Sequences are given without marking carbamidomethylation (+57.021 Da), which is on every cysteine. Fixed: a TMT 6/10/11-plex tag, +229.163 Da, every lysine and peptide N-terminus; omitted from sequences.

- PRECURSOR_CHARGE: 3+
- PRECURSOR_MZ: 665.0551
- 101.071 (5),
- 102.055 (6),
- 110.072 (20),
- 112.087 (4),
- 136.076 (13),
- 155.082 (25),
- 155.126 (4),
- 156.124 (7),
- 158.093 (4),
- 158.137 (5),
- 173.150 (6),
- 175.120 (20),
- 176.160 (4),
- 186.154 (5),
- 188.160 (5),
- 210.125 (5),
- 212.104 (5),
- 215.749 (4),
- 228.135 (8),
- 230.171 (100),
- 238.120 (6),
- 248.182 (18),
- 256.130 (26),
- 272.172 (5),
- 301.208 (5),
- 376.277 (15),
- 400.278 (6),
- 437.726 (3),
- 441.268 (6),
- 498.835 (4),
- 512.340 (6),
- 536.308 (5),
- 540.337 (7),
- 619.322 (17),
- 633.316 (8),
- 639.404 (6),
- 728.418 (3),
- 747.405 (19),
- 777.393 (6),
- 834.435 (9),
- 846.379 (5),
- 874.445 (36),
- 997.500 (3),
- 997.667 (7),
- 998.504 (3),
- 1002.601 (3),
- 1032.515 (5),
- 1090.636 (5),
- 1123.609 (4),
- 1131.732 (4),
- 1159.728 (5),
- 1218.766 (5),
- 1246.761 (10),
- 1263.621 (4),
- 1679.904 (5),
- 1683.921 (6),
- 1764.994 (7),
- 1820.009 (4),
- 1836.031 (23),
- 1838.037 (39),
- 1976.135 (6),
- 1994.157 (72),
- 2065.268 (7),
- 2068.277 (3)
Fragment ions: y1 +K = 376.277 | y2 +C = 536.308 | y4 +PN = 747.405 | y5 +S = 834.435 | y6 +Y = 997.500 | b2 +PN = 441.268 | b3 +V = 540.337 | b4 +V = 639.404 | b5^2 +K = 498.835 | b6 +Y = 1159.728 | b7 +S = 1246.761 | a3 = 512.340 | a6 = 1131.732 | a7 = 1218.766 | imm(Y) = 136.076 | tag ion = 230.171 | y6 13C = 998.504
Proposed sequence: PNVVKYSPNCK
Estimated confidence: firm, 99%
Modifications: only the fixed ones; Precursor error: -0.0 ppm; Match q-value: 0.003; Protein match: L-lactate dehydrogenase A chain (LDHA, P00338); Organism: Homo sapiens; Observed mass: 1992.143 Da; Order not shown by the fragments: P1-N2, P8-N9

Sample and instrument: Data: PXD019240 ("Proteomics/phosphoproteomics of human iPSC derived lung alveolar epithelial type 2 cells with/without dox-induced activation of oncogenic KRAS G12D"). The sample was obtained from Homo sapiens. The sample: strain: iPSC line with NKX2-1 GFP and SFTPC tdTomato reporters; material: iPSC-derived alveolar epithelial type 2 cells; genotype: doxycycline-inducible KRAS G12D in AAVS1; extract: whole proteome; tmt mix: doxycycline vs vehicle. Proteins were cut into peptides with trypsin. The peptides were measured on Q Exactive HF-X. The software merged each recognised isotope cluster into one peak at charge 1.